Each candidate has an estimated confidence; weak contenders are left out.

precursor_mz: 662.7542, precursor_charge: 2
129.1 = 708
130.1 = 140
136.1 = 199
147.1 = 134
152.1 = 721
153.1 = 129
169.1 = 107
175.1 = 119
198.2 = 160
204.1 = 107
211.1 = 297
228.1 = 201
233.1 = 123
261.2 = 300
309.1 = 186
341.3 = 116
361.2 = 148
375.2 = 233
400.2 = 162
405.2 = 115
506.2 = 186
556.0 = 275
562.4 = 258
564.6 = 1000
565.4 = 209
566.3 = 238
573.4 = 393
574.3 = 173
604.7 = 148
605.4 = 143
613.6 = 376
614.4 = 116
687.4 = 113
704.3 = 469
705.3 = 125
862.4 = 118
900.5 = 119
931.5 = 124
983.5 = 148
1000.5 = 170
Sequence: KS[Phospho]S[Phospho]GTPTMNGGK
Match probability: 75%
Lower-ranked matches: KS[Phospho]SGT[Phospho]PTMNGGK, probability 20%
From protein: Fibroblast growth factor 12 (Fgf12, P61329) | Location: 225-236 | Taxon: Mus musculus | Neutral mass: 1323.494 Da
Assigned peaks (first sequence):
| m/z | ion |
|---|---|
| 129.1 | y1-H2O |
| 147.1 | y1 |
| 198.2 | b2-H3PO4 |
| 204.1 | y2 |
| 261.2 | y3 |
| 361.2 | b7-H3PO4++ |
| 375.2 | y4 |
| 506.2 | y5 |
| 613.6 | p-H3PO4++ |
| 687.4 | y7-NH3 |
| 704.3 | y7 |
| 705.3 | y7 iso1 |
| 862.4 | y9 |
| 931.5 | y10-H3PO4 |

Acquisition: The specimen is from Mus musculus. Instrument = Orbitrap Fusion Lumos. Fragment tolerance: 0.5 m/z.